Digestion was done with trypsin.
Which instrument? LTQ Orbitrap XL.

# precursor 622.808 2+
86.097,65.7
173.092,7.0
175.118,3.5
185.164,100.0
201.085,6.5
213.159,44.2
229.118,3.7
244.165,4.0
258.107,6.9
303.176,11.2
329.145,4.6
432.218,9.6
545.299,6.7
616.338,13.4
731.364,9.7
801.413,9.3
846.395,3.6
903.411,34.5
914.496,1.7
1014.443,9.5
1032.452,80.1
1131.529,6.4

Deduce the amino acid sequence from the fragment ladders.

The neutral mass of the precursor (m/z 622.808, 2+) is 1243.601 Da.

y ladder from the C-terminus, baseline water + proton = 19.018:
y1 175.118: +156.100 = R
y2 303.176: +128.058 = Q
y3 432.218: +129.042 = E
y4 545.299: +113.081 = L/I
y5 616.338: +71.039 = A
y6 731.364: +115.026 = D
y7 846.395: +115.031 = D
y8 903.411: +57.016 = G
y9 1032.452: +129.041 = E
y10 1131.529: +99.077 = V
Subtract the last y ion from the whole peptide (MH+): 113.08 = L/I

The peptide that matches is IVEGDDALEQR, with a calculated mass of 1243.604 Da. The masses do not tell L from I, so that choice is not read from the ladders.

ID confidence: very high
Peak identities: imm(L/I) at 86.097 | y1 at 175.118 | a2 at 185.164 | b2 at 213.159 | internal-VE at 229.118 | internal-EQ at 258.107 | y2 at 303.176 | y3 at 432.218 | y4 at 545.299 | y5 at 616.338 | y6 at 731.364 | y7 at 846.395 | y8 at 903.411 | y9-H2O at 1014.443 | y9 at 1032.452 | y10 at 1131.529